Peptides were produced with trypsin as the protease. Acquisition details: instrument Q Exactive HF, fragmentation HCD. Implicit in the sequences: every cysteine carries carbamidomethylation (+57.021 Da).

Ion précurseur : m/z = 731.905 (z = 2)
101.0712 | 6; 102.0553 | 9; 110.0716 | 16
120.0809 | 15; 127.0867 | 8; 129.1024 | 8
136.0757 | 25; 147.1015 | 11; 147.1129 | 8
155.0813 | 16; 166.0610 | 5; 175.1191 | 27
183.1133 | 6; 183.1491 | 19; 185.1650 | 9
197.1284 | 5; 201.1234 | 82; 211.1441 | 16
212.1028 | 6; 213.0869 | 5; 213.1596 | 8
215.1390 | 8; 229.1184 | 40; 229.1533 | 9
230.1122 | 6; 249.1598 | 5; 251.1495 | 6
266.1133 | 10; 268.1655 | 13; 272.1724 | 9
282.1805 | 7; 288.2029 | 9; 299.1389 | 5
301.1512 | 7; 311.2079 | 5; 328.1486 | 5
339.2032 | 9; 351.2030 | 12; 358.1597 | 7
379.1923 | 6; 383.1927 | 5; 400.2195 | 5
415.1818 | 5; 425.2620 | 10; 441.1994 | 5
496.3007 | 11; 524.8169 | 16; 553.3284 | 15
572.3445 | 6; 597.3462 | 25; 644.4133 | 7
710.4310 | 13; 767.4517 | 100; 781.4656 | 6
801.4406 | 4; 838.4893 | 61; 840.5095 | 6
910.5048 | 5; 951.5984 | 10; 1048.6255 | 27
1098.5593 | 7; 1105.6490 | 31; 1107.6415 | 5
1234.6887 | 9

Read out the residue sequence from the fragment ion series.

Neutral mass 1461.795 Da (precursor m/z 731.905, 2+).

y ladder, read from the C-terminal end, beginning with water plus a proton (19.018):
y1 175.1191: +156.1013 = R
y2 288.2029: +113.0838 = L/I
y3 425.2620: +137.0591 = H
y4 496.3007: +71.0387 = A
y5 597.3462: +101.0455 = T
y6 710.4310: +113.0848 = L/I
y7 767.4517: +57.0207 = G
y8 838.4893: +71.0376 = A
y10 1048.6255: +210.1362 = a gap that fits L/I + P (order open)
y11 1105.6490: +57.0235 = G
y12 1234.6887: +129.0397 = E
What is left from the last y ion to MH+: 228.11 = a gap that fits D + L/I, or E + V (order open)

Take a proton (1.007) as the start and read the b series from the N-terminus:
b2 229.1184: +228.1111 = a gap that fits D + L/I, or E + V, or M + P (order open)
b3 358.1597: +129.0413 = E
b4 415.1818: +57.0221 = G

Result: <gap 228.1111>EG<gap 210.1362>AGLTAHLR, incomplete where a mass is shown. L stands for leucine or isoleucine, which have the same mass.

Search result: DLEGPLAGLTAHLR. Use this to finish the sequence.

228.1111 Da is DL, whose residues add up to 228.111.
210.1362 Da is PL, whose residues add up to 210.137.
Total: 1461.794 Da calculated, 1461.795 Da from the precursor.

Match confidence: secure, 99%
Peak identities:
y1: 175.1191
y2: 288.2029
y3: 425.2620
y4: 496.3007
y5: 597.3462
y6: 710.4310
y7: 767.4517
y8: 838.4893
y10: 1048.6255
y10++: 524.8169
y11: 1105.6490
y11++: 553.3284
y12: 1234.6887
b2: 229.1184
b3: 358.1597
b4: 415.1818
a2: 201.1234
internal GP-CO: 127.0867
internal GP: 155.0813
internal PL-CO: 183.1491
internal LT-H2O: 197.1284
internal PL: 211.1441
internal LT: 215.1390
internal HL: 251.1495
internal GPL: 268.1655
internal PLA: 282.1805
internal GPLA: 339.2032
imm. E: 102.0553
imm. H: 110.0716